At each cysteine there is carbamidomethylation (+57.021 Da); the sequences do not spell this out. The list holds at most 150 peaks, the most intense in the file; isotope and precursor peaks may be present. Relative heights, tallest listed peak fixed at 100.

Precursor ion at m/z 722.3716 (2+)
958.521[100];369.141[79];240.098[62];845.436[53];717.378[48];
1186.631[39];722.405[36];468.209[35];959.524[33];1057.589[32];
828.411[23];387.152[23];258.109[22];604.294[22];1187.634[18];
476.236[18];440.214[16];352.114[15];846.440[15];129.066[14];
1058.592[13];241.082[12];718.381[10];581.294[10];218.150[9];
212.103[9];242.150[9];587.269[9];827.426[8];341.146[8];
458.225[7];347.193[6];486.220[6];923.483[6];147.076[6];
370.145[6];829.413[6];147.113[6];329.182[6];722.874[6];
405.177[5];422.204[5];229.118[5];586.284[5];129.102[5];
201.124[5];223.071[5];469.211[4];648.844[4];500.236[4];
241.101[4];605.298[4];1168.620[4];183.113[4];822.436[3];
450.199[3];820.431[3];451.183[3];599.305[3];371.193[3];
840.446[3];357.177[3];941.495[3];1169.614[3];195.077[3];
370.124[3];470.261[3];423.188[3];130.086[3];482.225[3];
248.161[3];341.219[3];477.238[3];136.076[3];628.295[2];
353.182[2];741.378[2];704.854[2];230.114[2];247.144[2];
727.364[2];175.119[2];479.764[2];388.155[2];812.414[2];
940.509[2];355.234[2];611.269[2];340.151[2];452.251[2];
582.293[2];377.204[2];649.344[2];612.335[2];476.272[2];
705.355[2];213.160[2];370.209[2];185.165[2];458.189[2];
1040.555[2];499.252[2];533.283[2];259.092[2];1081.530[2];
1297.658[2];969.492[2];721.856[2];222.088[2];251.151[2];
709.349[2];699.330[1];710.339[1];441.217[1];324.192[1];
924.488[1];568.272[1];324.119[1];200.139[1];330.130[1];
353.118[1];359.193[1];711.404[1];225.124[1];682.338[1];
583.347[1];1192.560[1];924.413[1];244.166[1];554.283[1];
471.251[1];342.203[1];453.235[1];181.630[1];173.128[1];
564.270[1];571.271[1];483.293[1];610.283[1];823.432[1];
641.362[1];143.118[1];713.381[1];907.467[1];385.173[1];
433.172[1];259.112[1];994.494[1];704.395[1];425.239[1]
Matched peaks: {"147.113": "y1", "218.150": "y2", "347.193": "y3", "476.236": "y4", "604.294": "y5", "717.378": "y6", "359.193": "y6²⁺", "845.436": "y7", "958.521": "y8", "479.764": "y8²⁺", "1057.589": "y9", "1186.631": "y10", "258.109": "b2", "387.152": "b3", "486.220": "b4", "599.305": "b5", "727.364": "b6", "840.446": "b7", "129.102": "y1-H2O", "130.086": "y1-NH3", "200.139": "y2-H2O", "201.124": "y2-NH3", "329.182": "y3-H2O", "458.225": "y4-H2O", "586.284": "y5-H2O", "587.269": "y5-NH3", "827.426": "y7-H2O", "828.411": "y7-NH3", "940.509": "y8-H2O", "941.495": "y8-NH3", "471.251": "y8-NH3²⁺", "1040.555": "y9-NH3", "1168.620": "y10-H2O", "1297.658": "y11-NH3", "648.844": "y11-H2O²⁺", "240.098": "b2-H2O", "241.082": "b2-NH3", "369.141": "b3-H2O", "370.124": "b3-NH3", "468.209": "b4-H2O", "581.294": "b5-H2O", "709.349": "b6-H2O", "710.339": "b6-NH3", "822.436": "b7-H2O", "230.114": "a2", "185.165": "int VL-CO", "213.160": "int VL", "229.118": "int EV", "242.150": "int LQ", "259.092": "int EE", "324.192": "int EVL-H2O", "330.130": "int EEA", "341.219": "int VLQ", "342.203": "int EVL", "353.182": "int LQE-H2O", "355.234": "int LQL", "357.177": "int QEV", "370.209": "int QLQ", "371.193": "int LQE", "458.189": "int QEEA", "470.261": "int QEVL", "483.293": "int LQLQ", "499.252": "int QLQE", "500.236": "int LQEE", "241.101": "b2-H2O+i", "259.112": "b2+i", "370.145": "b3-H2O+i", "388.155": "b3+i", "469.211": "b4-H2O+i", "477.238": "y4+i", "582.293": "b5-H2O+i", "605.298": "y5+i", "649.344": "y11-H2O²⁺+i", "718.381": "y6+i", "829.413": "y7-NH3+i", "846.440": "y7+i", "959.524": "y8+i", "1058.592": "y9+i", "1169.614": "y10-H2O+i", "1187.634": "y10+i"}
Best match: EQEVLQLQEEAK (prob. 99%)
Mass error: +2.3 ppm
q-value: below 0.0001
Order not fixed by the main ion series: E1-Q2

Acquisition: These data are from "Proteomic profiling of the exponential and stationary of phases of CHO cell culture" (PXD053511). The sample under study is from Cricetulus griseus. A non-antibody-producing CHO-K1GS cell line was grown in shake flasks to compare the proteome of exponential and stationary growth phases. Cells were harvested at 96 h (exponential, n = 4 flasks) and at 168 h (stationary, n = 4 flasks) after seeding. Conditions of this sample: strain: CHO-K1GS (non-antibody producing); material: cell pellet; medium: CD FortiCHO with 4 mM L-glutamine; treatment: cycloheximide before harvest; dose: 100 µg/ml for 5 min; time: 96 h (exponential phase). Peptides were produced with trypsin as the protease. Instrument = Orbitrap Eclipse; fragmentation = HCD.